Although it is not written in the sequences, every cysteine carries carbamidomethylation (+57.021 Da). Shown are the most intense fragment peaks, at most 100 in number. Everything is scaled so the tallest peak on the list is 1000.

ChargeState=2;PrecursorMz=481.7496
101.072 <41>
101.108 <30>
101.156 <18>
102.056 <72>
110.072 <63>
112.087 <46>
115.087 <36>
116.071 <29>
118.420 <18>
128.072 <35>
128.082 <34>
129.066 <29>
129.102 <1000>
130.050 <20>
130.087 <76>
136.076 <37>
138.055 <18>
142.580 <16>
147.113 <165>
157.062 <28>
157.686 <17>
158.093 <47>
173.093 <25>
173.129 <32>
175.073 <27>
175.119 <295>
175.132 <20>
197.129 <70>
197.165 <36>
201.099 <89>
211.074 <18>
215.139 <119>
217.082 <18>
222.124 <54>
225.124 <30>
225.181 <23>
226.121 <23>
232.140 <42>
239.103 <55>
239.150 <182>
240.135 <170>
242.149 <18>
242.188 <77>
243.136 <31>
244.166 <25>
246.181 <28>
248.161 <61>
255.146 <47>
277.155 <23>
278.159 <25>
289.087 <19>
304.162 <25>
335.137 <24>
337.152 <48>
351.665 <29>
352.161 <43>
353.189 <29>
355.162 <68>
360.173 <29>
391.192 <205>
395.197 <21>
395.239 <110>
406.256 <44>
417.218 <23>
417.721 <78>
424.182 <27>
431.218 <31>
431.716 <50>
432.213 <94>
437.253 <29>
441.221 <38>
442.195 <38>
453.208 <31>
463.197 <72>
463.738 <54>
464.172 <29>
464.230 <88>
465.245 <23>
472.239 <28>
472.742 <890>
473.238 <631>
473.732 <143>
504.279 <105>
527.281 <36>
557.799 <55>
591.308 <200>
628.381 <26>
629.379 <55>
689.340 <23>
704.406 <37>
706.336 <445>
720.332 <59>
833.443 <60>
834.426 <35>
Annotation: 175.119 = y1 +R; 304.162 = y2 +E; 391.192 = y3 +S; 504.279 = y4 +I; 591.308 = y5 +S; 706.336 = y6 +D; 834.426 = y7 +K; 417.721 = y7++; 158.093 = y1-NH3; 239.150 = b2-H2O; 240.135 = b2-NH3; 355.162 = b3-NH3; 442.195 = b4-NH3; 101.072 = a1; 472.742 = precursor-H2O++; 473.238 = precursor-NH3++; 217.082 = internal-SE; 101.108 = imm K; 102.056 = imm E; 112.087 = imm R-NH3
Matches:
1. QKDSISER, probability 99%
PTMs: none
Precursor error: +1.8 ppm
Backbone bonds with an ion: 7 of 7
Observed mass: 961.485 Da

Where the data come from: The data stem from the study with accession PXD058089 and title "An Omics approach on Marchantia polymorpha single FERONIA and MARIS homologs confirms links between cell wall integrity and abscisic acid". Sample: Marchantia polymorpha. The protease here was trypsin. Spectra were acquired by HCD fragmentation; the instrument was Q Exactive Plus.